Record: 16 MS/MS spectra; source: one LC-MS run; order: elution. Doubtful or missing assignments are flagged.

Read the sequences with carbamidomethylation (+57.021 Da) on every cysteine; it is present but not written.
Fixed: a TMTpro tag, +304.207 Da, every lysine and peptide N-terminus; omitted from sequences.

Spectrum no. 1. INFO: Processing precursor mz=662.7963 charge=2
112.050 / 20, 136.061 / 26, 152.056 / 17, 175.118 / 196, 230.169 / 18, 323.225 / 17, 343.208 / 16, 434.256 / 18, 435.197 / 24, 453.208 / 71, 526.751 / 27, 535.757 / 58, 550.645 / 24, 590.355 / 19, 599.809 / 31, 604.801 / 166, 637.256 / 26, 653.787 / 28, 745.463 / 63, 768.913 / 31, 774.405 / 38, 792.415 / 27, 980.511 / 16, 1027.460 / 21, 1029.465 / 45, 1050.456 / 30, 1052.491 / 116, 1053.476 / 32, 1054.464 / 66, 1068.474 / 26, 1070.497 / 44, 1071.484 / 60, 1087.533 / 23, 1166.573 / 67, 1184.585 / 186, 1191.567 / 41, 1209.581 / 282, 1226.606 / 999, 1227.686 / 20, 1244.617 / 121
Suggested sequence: ERS[Phospho]DYDR
Probability: 0.98
From protein: Serrate RNA effector molecule homolog (Srrt, Q99MR6)
Protein positions: 19-25
Peak identities:
175.118 y_1
434.256 b_1
435.197 y_3-18
453.208 y_3
526.751 b_6-98(2+)
590.355 b_2
637.256 y_5-98
653.787 prec-18(2+)
774.405 b_4-98
1052.491 b_6-98

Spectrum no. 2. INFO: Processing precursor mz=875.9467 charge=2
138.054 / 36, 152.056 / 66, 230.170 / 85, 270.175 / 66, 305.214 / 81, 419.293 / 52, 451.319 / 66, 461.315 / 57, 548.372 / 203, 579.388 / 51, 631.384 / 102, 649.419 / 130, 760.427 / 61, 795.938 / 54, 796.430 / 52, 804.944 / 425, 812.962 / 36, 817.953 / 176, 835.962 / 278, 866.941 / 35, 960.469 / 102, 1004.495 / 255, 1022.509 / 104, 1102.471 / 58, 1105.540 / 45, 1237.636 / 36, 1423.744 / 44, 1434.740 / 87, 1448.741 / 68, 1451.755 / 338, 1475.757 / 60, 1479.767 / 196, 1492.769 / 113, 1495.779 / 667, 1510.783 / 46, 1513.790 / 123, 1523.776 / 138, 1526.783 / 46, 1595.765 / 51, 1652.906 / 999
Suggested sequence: RTS[Phospho]EEDTPK
Probability: 0.65
Other possibilities: RT[Phospho]SEEDTPK (0.30)
Positional isomers that this scan does not fully resolve.
From protein: Inhibitor of growth protein 5 (Ing5, Q9D8Y8)
Protein positions: 146-154
Peak identities, assuming the first:
305.214 whole tag
451.319 y_1
461.315 b_1
548.372 y_2
631.384 b_3-98
649.419 y_3
760.427 b_4-98
866.941 prec-18(2+)
1004.495 b_6-98
1102.471 b_6
1105.540 b_7-98

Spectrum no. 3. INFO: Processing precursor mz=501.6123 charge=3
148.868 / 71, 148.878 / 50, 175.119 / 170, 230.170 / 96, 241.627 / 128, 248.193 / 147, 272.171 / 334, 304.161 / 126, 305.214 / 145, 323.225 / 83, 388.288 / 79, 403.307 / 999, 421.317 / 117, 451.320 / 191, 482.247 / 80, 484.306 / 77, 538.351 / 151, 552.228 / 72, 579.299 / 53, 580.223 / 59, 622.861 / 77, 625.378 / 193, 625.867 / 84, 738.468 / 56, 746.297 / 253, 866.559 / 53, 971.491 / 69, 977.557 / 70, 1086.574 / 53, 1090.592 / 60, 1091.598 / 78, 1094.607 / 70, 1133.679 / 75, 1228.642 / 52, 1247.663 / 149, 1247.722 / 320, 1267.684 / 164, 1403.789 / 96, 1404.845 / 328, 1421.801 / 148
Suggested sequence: KETPS[Phospho]PR
Probability: 0.90
From protein: Serine/arginine repetitive matrix protein 2 (Srrm2, Q8BTI8)
Protein positions: 2687-2693
Peak identities:
175.119 y_1
272.171 y_2
305.214 whole tag
484.306 b_3(2+)
866.559 b_2
1133.679 b_5-98

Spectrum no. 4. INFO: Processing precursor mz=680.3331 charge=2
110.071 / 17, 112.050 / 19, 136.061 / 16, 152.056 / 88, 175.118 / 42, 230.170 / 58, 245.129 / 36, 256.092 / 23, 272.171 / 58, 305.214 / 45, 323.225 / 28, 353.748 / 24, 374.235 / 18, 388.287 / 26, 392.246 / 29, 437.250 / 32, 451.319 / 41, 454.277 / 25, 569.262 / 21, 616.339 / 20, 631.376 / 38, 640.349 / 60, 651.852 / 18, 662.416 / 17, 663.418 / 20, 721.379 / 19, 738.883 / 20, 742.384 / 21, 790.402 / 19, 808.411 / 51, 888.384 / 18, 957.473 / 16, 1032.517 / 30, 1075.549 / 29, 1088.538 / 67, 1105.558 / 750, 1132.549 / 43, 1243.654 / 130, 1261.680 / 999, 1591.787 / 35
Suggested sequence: SQGGSS[Phospho]PLSR
Probability: 0.50
Other possibilities: SQGGSSPLS[Phospho]R (0.40)
Positional isomers that this scan does not fully resolve.
From protein: Signal-induced proliferation-associated 1-like protein 1 (Sipa1l1, Q8C0T5)
Protein positions: 1379-1388
Peak identities, assuming the first:
175.118 y_1
245.129 y_2-17
305.214 whole tag
392.246 b_1
454.277 y_4-18
616.339 b_4-18
721.379 b_5
742.384 y_8-98
790.402 b_6-98
888.384 b_6

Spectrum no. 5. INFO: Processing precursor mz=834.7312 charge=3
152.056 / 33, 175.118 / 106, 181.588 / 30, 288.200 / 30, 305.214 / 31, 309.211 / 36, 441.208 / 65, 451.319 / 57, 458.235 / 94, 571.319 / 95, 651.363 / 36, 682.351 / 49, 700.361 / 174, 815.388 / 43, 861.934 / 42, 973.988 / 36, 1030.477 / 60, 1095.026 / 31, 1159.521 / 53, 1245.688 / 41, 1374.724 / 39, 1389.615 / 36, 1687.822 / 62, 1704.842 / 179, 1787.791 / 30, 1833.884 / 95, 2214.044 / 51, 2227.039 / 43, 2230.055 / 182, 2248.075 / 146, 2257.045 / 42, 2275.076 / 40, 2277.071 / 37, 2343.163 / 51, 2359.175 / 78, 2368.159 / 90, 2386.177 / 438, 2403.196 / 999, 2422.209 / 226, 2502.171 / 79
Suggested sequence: RRSIS[Phospho]ETEENTDELPGER
Probability: 0.60
Other possibilities: RRS[Phospho]ISETEENTDELPGER (0.35); RRSISET[Phospho]EENTDELPGER (0.05)
Positional isomers that this scan does not fully resolve.
From protein: E3 ubiquitin-protein ligase Mdm2 (Mdm2, P23804)
Protein positions: 159-176
Peak identities, assuming the first:
175.118 y_1
305.214 whole tag
309.211 b_2(2+)
441.208 y_4-17
458.235 y_4
571.319 y_5
682.351 y_6-18
700.361 y_6
815.388 y_7
973.988 b_14-98(2+)
1030.477 y_9
1159.521 y_10
1245.688 b_8-98
1374.724 b_9-98
1389.615 y_12
1704.842 b_12-98
1787.791 y_16-98
1833.884 b_13-98
2502.171 prec

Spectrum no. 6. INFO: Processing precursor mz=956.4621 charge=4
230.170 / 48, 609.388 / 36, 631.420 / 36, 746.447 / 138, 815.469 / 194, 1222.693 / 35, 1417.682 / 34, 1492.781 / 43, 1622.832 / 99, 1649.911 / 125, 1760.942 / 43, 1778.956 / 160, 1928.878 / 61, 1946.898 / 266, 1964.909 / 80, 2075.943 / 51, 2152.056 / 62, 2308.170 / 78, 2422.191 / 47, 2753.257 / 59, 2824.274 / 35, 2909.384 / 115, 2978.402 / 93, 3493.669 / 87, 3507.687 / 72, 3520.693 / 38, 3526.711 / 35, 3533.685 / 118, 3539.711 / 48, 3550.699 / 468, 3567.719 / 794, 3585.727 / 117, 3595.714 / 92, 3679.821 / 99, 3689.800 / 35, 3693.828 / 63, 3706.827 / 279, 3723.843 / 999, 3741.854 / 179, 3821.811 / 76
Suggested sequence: GLRDS[Phospho]PSSSEDREEDEPSSRPVTSQTASK
Probability: 0.75
Peak identities:
609.388 y_3
631.420 b_3
746.447 b_4
815.469 b_5-98
1222.693 y_9
1417.682 b_11-98
1649.911 y_13
1760.942 y_14-18
1778.956 y_14
1946.898 b_15-98
2075.943 b_16-98
2152.056 y_17
2308.170 y_18

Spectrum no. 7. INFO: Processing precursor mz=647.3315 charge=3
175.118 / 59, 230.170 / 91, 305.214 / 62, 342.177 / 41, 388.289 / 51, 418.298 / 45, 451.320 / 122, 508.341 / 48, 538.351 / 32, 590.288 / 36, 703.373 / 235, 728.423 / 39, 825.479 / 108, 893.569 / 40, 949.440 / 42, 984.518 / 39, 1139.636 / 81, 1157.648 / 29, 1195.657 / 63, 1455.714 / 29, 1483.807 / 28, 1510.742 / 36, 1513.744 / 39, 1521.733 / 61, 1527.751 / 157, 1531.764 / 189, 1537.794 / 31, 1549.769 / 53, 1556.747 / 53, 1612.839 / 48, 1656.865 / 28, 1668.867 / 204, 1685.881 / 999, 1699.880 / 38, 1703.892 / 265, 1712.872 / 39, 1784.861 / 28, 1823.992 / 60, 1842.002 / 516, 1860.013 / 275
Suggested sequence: SKS[Phospho]MDLGSSPSR
Probability: 0.55
Other possibilities: S[Phospho]KSMDLGSSPSR (0.30)
Positional isomers that this scan does not fully resolve.
From protein: Partitioning defective 3 homolog (Pard3, B7ZNY3)
Protein positions: 847-858
Peak identities, assuming the first:
175.118 y_1
305.214 whole tag
342.177 y_3-17
590.288 y_6
703.373 y_7
893.569 b_3-98
949.440 y_9
1139.636 b_5-98
1483.807 b_9-98

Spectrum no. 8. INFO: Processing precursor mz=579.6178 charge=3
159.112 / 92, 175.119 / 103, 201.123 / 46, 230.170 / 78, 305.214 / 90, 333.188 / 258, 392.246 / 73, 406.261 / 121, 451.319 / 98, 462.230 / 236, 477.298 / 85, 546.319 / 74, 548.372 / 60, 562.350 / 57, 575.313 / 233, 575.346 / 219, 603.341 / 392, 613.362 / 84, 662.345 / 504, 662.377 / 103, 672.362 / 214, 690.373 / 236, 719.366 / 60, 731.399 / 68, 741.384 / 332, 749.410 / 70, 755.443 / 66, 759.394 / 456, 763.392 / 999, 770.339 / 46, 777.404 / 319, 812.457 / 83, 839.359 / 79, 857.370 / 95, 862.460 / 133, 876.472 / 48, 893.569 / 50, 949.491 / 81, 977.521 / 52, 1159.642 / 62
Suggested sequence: TAS[Phospho]GSSVTSLEGTR
Probability: 0.95
From protein: Protein NDRG1 (Ndrg1, Q62433)
Protein positions: 328-341
Peak identities:
175.119 y_1
201.123 VT internal
305.214 whole tag
333.188 y_3
406.261 b_1
462.230 y_4
477.298 b_2
546.319 b_3-98
575.313 y_5
603.341 b_4-98
662.345 y_6
690.373 b_5-98
763.392 y_7
770.339 b_5-18
777.404 b_6-98
857.370 b_6-18
862.460 y_8
876.472 b_7-98
949.491 y_9
977.521 b_8-98

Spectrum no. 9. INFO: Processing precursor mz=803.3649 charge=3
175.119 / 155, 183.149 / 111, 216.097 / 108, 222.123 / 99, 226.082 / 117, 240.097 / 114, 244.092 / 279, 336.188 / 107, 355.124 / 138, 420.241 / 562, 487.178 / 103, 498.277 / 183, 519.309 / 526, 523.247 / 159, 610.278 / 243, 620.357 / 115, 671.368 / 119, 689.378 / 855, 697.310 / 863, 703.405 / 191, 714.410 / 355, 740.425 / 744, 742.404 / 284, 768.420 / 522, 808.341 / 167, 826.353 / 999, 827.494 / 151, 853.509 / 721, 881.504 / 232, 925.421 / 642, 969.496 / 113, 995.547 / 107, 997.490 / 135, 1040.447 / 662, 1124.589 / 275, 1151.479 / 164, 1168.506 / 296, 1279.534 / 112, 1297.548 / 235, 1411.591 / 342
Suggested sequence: DVTS[Phospho]PINEQDVESSSSSSR
Probability: 0.99
From protein: Ankyrin repeat and SAM domain-containing protein 3 (Anks3, Q9CZK6)
Protein positions: 316-334
Peak identities:
175.119 y_1
216.097 NE-28 internal
226.082 NE-18 internal
244.092 NE internal
420.241 b_1
487.178 NEQD internal
519.309 b_2
523.247 y_5
610.278 y_6
620.357 b_3
689.378 b_4-98
697.310 y_7
808.341 y_8-18
826.353 y_8
925.421 y_9
969.496 a_6
997.490 b_6
1040.447 y_10
1151.479 y_11-17
1168.506 y_11
1279.534 y_12-18
1297.548 y_12
1411.591 y_13

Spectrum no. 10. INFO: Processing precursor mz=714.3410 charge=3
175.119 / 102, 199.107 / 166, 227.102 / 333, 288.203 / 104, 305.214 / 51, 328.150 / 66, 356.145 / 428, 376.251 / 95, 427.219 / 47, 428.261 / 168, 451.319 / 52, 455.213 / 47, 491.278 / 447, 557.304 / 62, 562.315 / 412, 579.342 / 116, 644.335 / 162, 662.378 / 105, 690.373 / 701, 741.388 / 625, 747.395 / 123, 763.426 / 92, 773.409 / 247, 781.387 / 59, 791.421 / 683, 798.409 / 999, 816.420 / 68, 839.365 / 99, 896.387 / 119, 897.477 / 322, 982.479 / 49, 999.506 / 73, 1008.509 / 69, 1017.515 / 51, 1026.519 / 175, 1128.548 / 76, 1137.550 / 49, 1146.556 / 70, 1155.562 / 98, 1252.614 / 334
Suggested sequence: ADAQTPEEVGPSEAS[Phospho]LR
Probability: 0.98
From protein: Vacuolar ATPase assembly protein VMA22 (Vma22, Q8VE99)
Protein positions: 86-102
Peak identities:
175.119 y_1
199.107 TP internal
227.102 PE internal
288.203 y_2
305.214 whole tag
328.150 TPE internal
356.145 PEE internal
376.251 b_1
428.261 y_4-98
455.213 PEEV internal
491.278 b_2
557.304 y_5-98
562.315 b_3
644.335 y_6-98
662.378 a_4
690.373 b_4
741.388 y_7-98
763.426 a_5
773.409 b_5-18
791.421 b_5
798.409 y_8-98
839.365 y_7
896.387 y_8
897.477 y_9-98
999.506 b_7-18
1017.515 b_7
1026.519 y_10-98
1128.548 b_8-18
1146.556 b_8
1155.562 y_11-98
1252.614 y_12-98

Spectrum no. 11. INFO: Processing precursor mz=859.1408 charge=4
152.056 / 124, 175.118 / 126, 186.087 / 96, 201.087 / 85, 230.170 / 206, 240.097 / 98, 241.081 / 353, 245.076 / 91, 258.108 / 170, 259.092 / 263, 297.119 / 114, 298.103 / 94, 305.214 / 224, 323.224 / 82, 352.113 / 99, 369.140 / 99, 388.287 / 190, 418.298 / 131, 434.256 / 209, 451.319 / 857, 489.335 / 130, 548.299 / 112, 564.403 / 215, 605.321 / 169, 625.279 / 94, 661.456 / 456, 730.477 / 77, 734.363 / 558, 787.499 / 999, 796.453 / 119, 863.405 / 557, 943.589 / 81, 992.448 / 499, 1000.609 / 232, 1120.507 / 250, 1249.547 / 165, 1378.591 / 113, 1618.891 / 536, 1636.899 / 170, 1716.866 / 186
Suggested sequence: EGGGEEEQEEAEEEGQEGQGGVGS[Phospho]PLK
Probability: 0.99
From protein: Bromodomain and PHD finger-containing protein 3 (Brpf3, B2KF05)
Protein positions: 414-440
Peak identities:
186.087 GQ internal
201.087 EA internal
240.097 EQ-18 internal
241.081 EE-18 internal
258.108 EQ internal
259.092 EE internal
305.214 whole tag
434.256 b_1
451.319 y_1
548.299 b_3
564.403 y_2
605.321 b_4
661.456 y_3
730.477 y_4-98
734.363 b_5
787.499 y_5-98
863.405 b_6
943.589 y_7-98
992.448 b_7
1000.609 y_8-98
1120.507 b_8
1249.547 b_9
1378.591 b_10

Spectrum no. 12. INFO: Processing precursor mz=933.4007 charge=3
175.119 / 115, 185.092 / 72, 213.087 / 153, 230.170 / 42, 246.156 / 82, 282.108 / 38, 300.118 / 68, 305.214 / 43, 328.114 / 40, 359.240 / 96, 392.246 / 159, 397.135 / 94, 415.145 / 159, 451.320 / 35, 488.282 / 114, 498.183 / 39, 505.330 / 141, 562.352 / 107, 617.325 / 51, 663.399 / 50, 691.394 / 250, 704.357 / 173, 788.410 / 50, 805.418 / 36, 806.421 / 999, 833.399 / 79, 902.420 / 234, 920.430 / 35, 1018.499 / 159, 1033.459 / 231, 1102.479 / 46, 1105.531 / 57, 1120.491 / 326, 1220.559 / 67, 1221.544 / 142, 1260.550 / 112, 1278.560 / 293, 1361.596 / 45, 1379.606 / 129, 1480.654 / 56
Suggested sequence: SLGEDPDSDTTGTSMS[Phospho]ESEELAR
Probability: 0.90
Other possibilities: SLGEDPDSDTTGTS[Phospho]MSESEELAR (0.10)
Positional isomers that this scan does not fully resolve.
From protein: Opioid growth factor receptor (Ogfr, Q99PG2)
Protein positions: 601-623
Peak identities, assuming the first:
175.119 y_1
185.092 DP-28 internal
213.087 DP internal
246.156 y_2
282.108 PDS-18 internal
300.118 PDS internal
305.214 whole tag
328.114 DPD internal
359.240 y_3
392.246 b_1
415.145 DPDS internal
488.282 y_4
505.330 b_2
562.352 b_3
617.325 y_5
663.399 a_4
691.394 b_4
704.357 y_6
788.410 b_5-18
806.421 b_5
833.399 y_7
902.420 y_8-98
1018.499 b_7
1033.459 y_9-98
1105.531 b_8
1120.491 y_10-98
1220.559 b_9
1221.544 y_11-98
1278.560 y_12-98
1379.606 y_13-98
1480.654 y_14-98

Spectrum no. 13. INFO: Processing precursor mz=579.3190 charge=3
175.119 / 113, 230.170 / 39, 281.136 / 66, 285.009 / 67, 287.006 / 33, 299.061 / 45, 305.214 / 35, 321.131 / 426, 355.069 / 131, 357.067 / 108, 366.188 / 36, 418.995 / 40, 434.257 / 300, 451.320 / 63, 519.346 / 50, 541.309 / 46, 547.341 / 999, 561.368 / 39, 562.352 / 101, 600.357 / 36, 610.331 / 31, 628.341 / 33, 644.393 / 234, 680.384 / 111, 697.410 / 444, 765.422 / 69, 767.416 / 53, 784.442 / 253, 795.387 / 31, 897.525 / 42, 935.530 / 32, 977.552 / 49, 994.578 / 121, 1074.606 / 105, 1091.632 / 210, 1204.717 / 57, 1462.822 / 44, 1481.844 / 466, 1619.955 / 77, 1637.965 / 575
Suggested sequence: ELPPLSPSLS[Phospho]RR
Probability: 0.55
Other possibilities: ELPPLSPS[Phospho]LSRR (0.40)
Positional isomers that this scan does not fully resolve.
From protein: Pleckstrin homology-like domain family B member 1 (Phldb1, Q6PDH0)
Protein positions: 458-469
Peak identities, assuming the first:
175.119 y_1
305.214 whole tag
434.257 b_1
519.346 a_2
547.341 b_2
600.357 y_5-98
644.393 b_3
697.410 y_6-98
784.442 y_7-98
795.387 y_6
897.525 y_8-98
994.578 y_9-98
1091.632 y_10-98
1204.717 y_11-98

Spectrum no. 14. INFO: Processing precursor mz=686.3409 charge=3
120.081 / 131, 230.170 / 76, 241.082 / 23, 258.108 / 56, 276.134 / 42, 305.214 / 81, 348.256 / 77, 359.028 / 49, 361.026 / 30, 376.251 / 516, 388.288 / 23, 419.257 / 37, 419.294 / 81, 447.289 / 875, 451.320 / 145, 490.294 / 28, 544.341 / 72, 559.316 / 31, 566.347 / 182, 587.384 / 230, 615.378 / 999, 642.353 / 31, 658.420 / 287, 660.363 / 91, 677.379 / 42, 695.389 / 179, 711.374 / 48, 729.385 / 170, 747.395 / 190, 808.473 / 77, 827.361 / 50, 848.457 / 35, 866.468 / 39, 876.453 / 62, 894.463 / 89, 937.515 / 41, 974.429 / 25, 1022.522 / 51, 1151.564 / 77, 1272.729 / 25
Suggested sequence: NAS[Phospho]TSFQELEDK
Probability: 0.85
Other possibilities: NAST[Phospho]SFQELEDK (0.10)
Positional isomers that this scan does not fully resolve.
From protein: DnaJ homolog subfamily C member 2 (Dnajc2, P54103)
Protein positions: 45-56
Peak identities, assuming the first:
120.081 imm. F
305.214 whole tag
419.257 b_1
451.320 y_1
490.294 b_2
559.316 b_3-98
566.347 y_2
660.363 b_4-98
677.379 y_3-18
695.389 y_3
747.395 b_5-98
808.473 y_4
827.361 b_5-18
894.463 b_6-98
937.515 y_5
974.429 b_6-18
1022.522 b_7-98
1151.564 b_8-98

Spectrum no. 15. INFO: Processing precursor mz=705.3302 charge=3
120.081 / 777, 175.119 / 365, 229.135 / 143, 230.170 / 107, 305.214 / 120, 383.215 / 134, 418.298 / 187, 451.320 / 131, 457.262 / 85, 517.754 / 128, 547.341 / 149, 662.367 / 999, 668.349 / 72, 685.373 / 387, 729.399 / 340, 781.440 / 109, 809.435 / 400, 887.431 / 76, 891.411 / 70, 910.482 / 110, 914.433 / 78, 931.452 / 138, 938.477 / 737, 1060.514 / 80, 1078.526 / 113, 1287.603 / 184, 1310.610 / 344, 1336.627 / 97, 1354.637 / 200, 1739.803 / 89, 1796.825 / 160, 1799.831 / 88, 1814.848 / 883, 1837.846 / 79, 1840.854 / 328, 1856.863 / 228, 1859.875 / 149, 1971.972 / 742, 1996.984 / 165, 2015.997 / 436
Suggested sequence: LEDFEFSDVETS[Phospho]RR
Probability: 0.60
Other possibilities: LEDFEFSDVET[Phospho]SRR (0.40)
Positional isomers that this scan does not fully resolve.
From protein: Nik-related protein kinase (Nrk, Q9R0G8)
Protein positions: 703-716
Peak identities, assuming the first:
120.081 imm. F
175.119 y_1
305.214 whole tag
418.298 b_1
547.341 b_2
662.367 b_3
729.399 y_6-98
781.440 a_4
809.435 b_4
910.482 a_5
931.452 y_8-98
938.477 b_5
1078.526 y_9-98
1287.603 b_8
1354.637 y_11-98

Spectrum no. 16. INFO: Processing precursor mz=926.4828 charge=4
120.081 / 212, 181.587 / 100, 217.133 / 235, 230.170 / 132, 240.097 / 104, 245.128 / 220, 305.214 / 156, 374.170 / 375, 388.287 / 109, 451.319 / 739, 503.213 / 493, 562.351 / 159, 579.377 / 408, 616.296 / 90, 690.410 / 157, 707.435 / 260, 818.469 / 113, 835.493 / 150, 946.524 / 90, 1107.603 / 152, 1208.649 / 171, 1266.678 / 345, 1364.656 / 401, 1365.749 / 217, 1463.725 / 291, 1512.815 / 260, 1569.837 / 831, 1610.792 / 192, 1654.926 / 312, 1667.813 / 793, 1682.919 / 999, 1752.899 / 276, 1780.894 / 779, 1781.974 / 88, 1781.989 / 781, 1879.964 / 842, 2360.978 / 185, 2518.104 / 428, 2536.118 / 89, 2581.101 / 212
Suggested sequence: SES[Phospho]KEDVFGLVPFEEITGSQQQQK
Probability: 0.75
Other possibilities: S[Phospho]ESKEDVFGLVPFEEITGSQQQQK (0.25)
Positional isomers that this scan does not fully resolve.
From protein: BMP-2-inducible protein kinase (Bmp2k, Q91Z96)
Protein positions: 927-950
Peak identities, assuming the first:
120.081 imm. F
217.133 PF-28 internal
245.128 PF internal
305.214 whole tag
374.170 PFE internal
451.319 y_1
503.213 PFEE internal
562.351 y_2-17
579.377 y_2
616.296 PFEEI internal
690.410 y_3-17
707.435 y_3
818.469 y_4-17
835.493 y_4
946.524 y_5-17
1107.603 y_7
1208.649 y_8
1266.678 b_6-98
1364.656 b_6
1365.749 b_7-98
1463.725 b_7
1512.815 b_8-98
1569.837 b_9-98
1610.792 b_8
1667.813 b_9
1682.919 b_10-98
1752.899 a_10
1780.894 b_10
1781.989 b_11-98
1879.964 b_11

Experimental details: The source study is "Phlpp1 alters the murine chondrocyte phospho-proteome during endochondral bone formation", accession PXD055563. Source species: Mus musculus. Sample conditions: material: chondrocytes; extract: phosphopeptide enriched (Fe-NTA); fraction: 12. Digestion enzyme: trypsin. MS instrument: Orbitrap Fusion Lumos.